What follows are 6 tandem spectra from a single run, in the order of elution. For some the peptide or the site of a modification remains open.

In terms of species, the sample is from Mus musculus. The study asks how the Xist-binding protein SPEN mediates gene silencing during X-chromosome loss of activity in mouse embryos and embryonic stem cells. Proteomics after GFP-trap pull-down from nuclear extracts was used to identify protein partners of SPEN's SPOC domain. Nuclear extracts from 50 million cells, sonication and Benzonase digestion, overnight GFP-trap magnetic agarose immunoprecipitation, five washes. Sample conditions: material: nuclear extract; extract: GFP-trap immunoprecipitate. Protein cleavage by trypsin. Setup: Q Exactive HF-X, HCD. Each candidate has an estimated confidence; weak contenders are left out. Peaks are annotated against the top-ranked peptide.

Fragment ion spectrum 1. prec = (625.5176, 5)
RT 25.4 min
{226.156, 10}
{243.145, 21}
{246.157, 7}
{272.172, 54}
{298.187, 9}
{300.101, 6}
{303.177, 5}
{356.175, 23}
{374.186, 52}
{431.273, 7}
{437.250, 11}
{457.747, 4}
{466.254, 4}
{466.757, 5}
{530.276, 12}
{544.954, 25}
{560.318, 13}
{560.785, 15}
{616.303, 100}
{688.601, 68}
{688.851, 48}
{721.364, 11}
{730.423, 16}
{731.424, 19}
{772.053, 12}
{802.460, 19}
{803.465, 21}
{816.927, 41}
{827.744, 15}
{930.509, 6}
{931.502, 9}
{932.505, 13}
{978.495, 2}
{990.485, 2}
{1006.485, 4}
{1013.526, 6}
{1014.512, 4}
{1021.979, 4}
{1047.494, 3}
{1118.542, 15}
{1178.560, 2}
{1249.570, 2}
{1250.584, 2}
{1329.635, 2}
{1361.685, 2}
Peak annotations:
272.172,y2 +PR
530.276,y10++
816.927,y16++
544.954,y16+++
772.053,y25+++
243.145,b3 +GGK
374.186,b4 +M
721.364,b25+++
1014.512,y21-H2O++
356.175,b4-H2O
437.250,internal-PGGPK
Best hit: GGKMPGGPKPGGGPGMGAPGGHPKPPHRGGGEPR
Probability: 60%
Competing matches: something unlisted (confidence 40%)

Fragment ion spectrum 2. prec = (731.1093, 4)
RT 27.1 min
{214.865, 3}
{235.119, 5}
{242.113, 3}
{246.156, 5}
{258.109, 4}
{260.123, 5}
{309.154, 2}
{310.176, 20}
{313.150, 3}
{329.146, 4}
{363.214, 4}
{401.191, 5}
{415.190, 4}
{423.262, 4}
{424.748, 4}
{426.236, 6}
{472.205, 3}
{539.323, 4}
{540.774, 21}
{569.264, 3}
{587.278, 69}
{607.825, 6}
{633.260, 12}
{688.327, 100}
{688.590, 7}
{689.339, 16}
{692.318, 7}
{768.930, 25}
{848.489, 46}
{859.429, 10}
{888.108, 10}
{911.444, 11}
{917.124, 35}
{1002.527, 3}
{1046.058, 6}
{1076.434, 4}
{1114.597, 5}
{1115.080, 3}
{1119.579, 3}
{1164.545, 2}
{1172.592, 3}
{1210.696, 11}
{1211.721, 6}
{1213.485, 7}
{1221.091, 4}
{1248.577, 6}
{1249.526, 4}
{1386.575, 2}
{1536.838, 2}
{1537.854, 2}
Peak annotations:
310.176,y2 +YK
423.262,y3 +I
848.489,y7
424.748,y7++
1210.696,y10 +PHK
1536.838,y13 +PTQ
768.930,y13++
1002.527,y17++
1046.058,y18++ +S
1114.597,y19++ +H
888.108,y23+++
917.124,y24+++ +S
260.123,b3 +TAS
242.113,b3-H2O
329.146,b4-H2O
313.150,internal-PSQ
363.214,internal-PHK
426.236,internal-PSQL
539.323,internal-PSQLI
1537.854,y13 iso1
Best hit: TASSTMDHSTTQHPTQPHKPSQLIYK
Probability: 90%
Modifications: none
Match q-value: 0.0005

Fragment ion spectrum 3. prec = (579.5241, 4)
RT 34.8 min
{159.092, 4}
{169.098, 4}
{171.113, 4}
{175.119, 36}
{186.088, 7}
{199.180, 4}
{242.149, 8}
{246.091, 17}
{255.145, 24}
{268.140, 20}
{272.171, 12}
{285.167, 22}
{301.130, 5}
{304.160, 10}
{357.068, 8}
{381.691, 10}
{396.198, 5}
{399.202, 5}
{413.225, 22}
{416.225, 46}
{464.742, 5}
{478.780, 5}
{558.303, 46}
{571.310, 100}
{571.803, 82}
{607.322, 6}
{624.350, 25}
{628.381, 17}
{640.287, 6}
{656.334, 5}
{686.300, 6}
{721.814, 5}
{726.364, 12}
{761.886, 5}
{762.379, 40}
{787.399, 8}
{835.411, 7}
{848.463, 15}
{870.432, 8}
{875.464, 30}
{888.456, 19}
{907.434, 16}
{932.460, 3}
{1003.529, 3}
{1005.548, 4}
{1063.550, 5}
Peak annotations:
175.119,y1 +R
416.225,y4 +PSG
628.381,y6 +IV
848.463,y8 +GY
1063.550,y10 +SQ
726.364,y14++
761.886,y15++ +A
835.411,y16++ +F
907.434,y18++ +GS
246.091,b3 +GGM
399.202,y4-NH3
870.432,y17-NH3++
Best hit: GGMAGQGSFAHGGHSQGYIVPSGR
Probability: 90%
Modifications: none
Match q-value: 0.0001

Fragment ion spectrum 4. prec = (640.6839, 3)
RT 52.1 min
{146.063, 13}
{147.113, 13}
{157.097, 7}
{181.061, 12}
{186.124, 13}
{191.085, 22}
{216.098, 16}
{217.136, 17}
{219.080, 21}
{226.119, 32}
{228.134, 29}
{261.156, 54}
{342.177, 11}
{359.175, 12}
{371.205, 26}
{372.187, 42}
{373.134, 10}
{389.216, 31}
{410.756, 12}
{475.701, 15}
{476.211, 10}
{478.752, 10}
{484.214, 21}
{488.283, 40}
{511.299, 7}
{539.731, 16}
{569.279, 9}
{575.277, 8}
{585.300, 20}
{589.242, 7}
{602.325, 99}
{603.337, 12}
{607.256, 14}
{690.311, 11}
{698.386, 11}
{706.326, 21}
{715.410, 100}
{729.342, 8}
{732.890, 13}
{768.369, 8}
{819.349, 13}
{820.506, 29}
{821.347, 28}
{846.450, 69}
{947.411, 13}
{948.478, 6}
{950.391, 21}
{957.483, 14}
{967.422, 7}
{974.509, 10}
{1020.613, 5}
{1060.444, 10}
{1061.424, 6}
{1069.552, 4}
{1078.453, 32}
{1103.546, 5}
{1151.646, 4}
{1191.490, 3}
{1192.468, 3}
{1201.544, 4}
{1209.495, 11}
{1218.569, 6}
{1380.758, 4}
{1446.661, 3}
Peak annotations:
147.113,y1 +K
511.299,y4 +HQV
820.506,y7 +PLV
410.756,y7++
1020.613,y9 +TV
1151.646,y10 +M
1380.758,y12 +TQ
216.098,b2 +SQ
Best hit: SQPQVTQMTVPLVHQVK
Probability: 90%
Modifications: none
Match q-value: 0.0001

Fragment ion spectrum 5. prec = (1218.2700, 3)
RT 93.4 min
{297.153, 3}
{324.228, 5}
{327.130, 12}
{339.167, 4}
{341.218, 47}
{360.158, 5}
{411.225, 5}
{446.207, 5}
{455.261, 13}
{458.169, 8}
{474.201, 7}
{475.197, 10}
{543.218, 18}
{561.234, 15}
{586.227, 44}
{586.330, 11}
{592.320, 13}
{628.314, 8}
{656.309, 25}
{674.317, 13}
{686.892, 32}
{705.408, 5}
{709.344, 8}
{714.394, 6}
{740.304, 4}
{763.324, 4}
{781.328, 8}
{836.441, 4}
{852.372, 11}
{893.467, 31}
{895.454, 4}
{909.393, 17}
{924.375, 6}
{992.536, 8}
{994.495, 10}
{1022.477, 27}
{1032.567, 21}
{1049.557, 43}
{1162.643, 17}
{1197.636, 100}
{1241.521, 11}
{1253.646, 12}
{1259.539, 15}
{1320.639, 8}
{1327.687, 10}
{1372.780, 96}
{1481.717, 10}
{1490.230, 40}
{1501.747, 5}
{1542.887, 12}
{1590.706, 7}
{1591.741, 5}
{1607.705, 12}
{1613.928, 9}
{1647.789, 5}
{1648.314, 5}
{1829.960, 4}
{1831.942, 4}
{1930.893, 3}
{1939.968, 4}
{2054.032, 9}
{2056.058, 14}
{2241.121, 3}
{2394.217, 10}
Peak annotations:
341.218,y3 +PPK
455.261,y4 +N
592.320,y5 +H
705.408,y6 +I
836.441,y7 +M
893.467,y8 +G
992.536,y9 +V
1049.557,y10 +G
1162.643,y11 +L
1372.780,y13 +PL
686.892,y13++
1542.887,y15 +GL
1613.928,y16 +A
2394.217,y24
1197.636,y24++
1490.230,y29++
360.158,b3 +DLM
474.201,b5 +GG
561.234,b6 +S
674.317,b7 +L
1259.539,b12
1481.717,y29-NH3++
543.218,b6-H2O
656.309,b7-H2O
1241.521,b12-H2O
1647.789,b33-H2O++
446.207,a5
324.228,internal-LPL
327.130,internal-PND
339.167,internal-PGPS
458.169,internal-PNDM
586.227,internal-PNDMQ
Best hit: DLMGGSLPNDMQPGPSPESEAGLPLLGVGMIHNPPK
Probability: 99%
Modifications: none
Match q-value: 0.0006

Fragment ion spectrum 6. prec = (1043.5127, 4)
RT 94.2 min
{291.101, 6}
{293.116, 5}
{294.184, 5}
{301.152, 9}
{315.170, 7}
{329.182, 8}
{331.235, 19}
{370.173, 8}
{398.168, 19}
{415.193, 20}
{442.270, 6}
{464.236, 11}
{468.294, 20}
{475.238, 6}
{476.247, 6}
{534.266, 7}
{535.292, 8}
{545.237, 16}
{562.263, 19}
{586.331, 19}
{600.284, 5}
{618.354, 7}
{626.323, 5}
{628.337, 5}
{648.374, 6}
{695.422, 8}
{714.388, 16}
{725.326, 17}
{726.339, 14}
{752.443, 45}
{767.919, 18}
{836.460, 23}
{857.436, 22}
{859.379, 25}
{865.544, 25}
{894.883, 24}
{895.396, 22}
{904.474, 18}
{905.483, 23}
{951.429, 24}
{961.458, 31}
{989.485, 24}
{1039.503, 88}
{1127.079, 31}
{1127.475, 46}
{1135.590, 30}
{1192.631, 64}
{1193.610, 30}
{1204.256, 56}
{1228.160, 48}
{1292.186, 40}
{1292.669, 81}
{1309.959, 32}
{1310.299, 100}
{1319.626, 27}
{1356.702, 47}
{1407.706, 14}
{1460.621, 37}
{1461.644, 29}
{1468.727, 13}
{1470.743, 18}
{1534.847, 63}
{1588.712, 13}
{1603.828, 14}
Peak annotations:
331.235,y3 +LAK
468.294,y4 +H
695.422,y6 +NL
752.443,y7 +G
1534.847,y14
767.919,y14++
836.460,y15++ +H
1135.590,y20++
1292.186,y23++ +EAL
904.474,y24+++ +K
1309.959,y34+++
301.152,b3 +DKG
415.193,b4 +N
562.263,b5 +F
725.326,b6 +Y
1127.475,b10
1460.621,b12 +WF
1588.712,b13 +K
859.379,b14++ +E
894.883,b15++ +A
951.429,b16++ +L
1127.079,y20-NH3++
398.168,b4-NH3
545.237,b5-NH3
534.266,a5
329.182,internal-KEA
442.270,internal-KEAL
1310.299,y34+++ iso1
Best hit: DKGNFYEASDWFKEALQINQDHPDAWSLIGNLHLAK
Probability: 90%
Modifications: none
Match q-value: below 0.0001